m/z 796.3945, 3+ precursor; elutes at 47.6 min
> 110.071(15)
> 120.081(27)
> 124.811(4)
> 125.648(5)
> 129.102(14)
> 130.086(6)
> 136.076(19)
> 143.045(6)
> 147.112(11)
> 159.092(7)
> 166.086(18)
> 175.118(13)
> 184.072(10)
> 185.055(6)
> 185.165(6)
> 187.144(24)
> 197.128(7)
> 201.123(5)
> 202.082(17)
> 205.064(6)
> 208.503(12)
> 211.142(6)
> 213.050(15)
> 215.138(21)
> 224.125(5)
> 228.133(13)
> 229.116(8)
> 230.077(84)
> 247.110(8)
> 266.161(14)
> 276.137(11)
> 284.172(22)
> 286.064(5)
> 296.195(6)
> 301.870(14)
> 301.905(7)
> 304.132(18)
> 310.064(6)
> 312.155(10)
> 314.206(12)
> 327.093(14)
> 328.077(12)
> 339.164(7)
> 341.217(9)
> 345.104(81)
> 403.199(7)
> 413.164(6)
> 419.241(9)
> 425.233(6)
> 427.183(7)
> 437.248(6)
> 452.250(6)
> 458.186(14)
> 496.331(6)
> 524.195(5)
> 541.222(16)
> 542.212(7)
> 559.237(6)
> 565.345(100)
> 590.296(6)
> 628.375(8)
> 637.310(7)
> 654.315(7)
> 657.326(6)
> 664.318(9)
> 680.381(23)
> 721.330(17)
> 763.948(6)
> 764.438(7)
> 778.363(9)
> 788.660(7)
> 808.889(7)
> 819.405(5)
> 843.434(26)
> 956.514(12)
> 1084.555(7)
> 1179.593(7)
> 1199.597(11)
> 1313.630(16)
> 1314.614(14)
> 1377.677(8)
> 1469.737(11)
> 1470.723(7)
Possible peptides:
  NDDITIVM[Oxidation]GVNDQLYDPALHK | high, 99%
Mass error: +5.9 ppm
Residues whose order the peaks leave open: N1-D2, I6-V7, G9-V10, D12-Q13, Y15-D16, P17-L19
Fragment matches: 565.345 (y5+), 230.077 (b2+), 345.104 (b3+), 843.434 (y7+), 187.144 (IT-CO internal), 284.172 (y2+), 215.138 (IT internal), 136.076 (Imm-Y), 304.132 (VM[Oxidation]G internal), 202.082 (a2+), 1313.630 (y11+), 541.222 (b5-H2O+), 213.050 (b2-NH3+), 110.071 (Imm-H), 129.102 (y1-H2O+), 458.186 (b4+), 327.093 (b3-H2O+), 266.161 (y2-H2O+), 314.206 (TIV internal), 956.514 (y8+), 328.077 (b3-NH3+), 147.112 (y1+), 1199.597 (y10+), 1469.737 (y13+), 419.241 (PALH internal), 247.110 (VM[Oxidation] internal), 229.116 (DI internal), 403.199 (VM[Oxidation]GV internal), 654.315 (b6-H2O+), 808.889 (y14++), 542.212 (b5-NH3+), 197.128 (IT-H2O internal), 205.064 (M[Oxidation]G internal), 657.326 (y11++), 296.195 (TIV-H2O internal), 559.237 (b5+), 130.086 (y1-NH3+), 201.123 (DI-CO internal)

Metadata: The sample was digested using trypsin. Fragmentation: HCD; instrument: Q Exactive.